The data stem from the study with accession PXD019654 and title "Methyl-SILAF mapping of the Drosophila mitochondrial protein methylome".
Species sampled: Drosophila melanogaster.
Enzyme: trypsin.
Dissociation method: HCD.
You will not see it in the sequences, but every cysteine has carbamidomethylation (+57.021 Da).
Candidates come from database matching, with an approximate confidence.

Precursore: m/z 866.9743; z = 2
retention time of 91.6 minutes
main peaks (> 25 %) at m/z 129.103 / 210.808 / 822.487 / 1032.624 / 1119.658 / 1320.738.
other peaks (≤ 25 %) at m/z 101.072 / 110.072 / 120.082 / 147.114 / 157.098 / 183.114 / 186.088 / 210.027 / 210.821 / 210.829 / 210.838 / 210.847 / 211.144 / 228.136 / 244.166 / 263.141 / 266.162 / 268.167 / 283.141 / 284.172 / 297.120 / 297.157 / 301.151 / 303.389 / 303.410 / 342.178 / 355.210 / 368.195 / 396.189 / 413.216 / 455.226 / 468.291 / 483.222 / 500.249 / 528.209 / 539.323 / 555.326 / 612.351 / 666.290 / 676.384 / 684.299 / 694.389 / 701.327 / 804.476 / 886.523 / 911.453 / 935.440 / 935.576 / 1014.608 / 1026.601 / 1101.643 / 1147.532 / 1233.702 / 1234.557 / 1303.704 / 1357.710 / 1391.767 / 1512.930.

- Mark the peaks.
  110.072 [Imm-H], 129.103 [a2], 147.114 [y1], 157.098 [b2], 186.088 [internal AN], 211.144 [internal PI], 228.136 [b3], 266.162 [y2-H2O], 268.167 [internal PLG], 284.172 [y2], 342.178 [b4], 355.210 [y3], 396.189 [b5-NH3], 413.216 [b5], 468.291 [y4], 483.222 [b6-NH3], 500.249 [b6], 539.323 [internal PLGSLA], 555.326 [y5], 612.351 [y6], 684.299 [b8-NH3], 701.327 [b8], 804.476 [y8-H2O], 822.487 [y8], 911.453 [b10], 935.576 [y9], 1014.608 [y10-H2O], 1032.624 [y10], 1101.643 [y11-H2O], 1119.658 [y11], 1233.702 [y12], 1303.704 [y13-NH3], 1320.738 [y13], 1391.767 [y14]

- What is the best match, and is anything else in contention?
  #1 GVANASNSPIPLGSLAHK	99%

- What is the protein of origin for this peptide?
  3-hydroxyisobutyrate dehydrogenase, mitochondrial (Hibadh, Q9V8M5), residues 278 to 295; number of other genes with the same peptide: 1.

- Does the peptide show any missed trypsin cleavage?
  Count: 0.